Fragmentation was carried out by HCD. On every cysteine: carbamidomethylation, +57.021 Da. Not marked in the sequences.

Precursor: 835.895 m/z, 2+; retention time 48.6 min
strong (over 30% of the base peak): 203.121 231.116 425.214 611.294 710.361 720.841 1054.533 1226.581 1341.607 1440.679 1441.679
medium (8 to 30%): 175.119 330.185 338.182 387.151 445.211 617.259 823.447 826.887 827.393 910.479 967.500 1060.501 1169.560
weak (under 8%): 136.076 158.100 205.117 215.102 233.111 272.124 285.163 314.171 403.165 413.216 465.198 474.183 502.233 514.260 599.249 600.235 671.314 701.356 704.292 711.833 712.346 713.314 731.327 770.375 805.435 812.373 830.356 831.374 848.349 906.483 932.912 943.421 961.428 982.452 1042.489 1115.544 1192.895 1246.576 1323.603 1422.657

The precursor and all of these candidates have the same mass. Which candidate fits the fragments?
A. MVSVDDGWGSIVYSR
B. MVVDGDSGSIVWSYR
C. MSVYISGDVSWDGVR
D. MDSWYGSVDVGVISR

Option B. Match counts for b and y ions: 9 for A, 25 for B, 2 for C and 2 for D.

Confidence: 0.99
Identified fragments:
175.119: y1
338.182: y2
425.214: y3
611.294: y4
710.361: y5
823.447: y6
910.479: y7
967.500: y8
1054.533: y9
1169.560: y10
1226.581: y11
1341.607: y12
1440.679: y13
720.841: y13^2+
770.375: y14^2+
231.116: b2
330.185: b3
445.211: b4
502.233: b5
617.259: b6
704.292: b7
848.349: b9
961.428: b10
1060.501: b11
1246.576: b12
805.435: y6-H2O
1323.603: y12-H2O
1422.657: y13-H2O
711.833: y13-H2O^2+
599.249: b6-H2O
943.421: b10-H2O
1042.489: b11-H2O
203.121: a2
826.887: precursor-H2O^2+
215.102: internal VD
272.124: internal VDG
314.171: internal VVD
387.151: internal VDGD
136.076: Y immonium
827.393: precursor-H2O^2+ isotope
1441.679: y13 isotope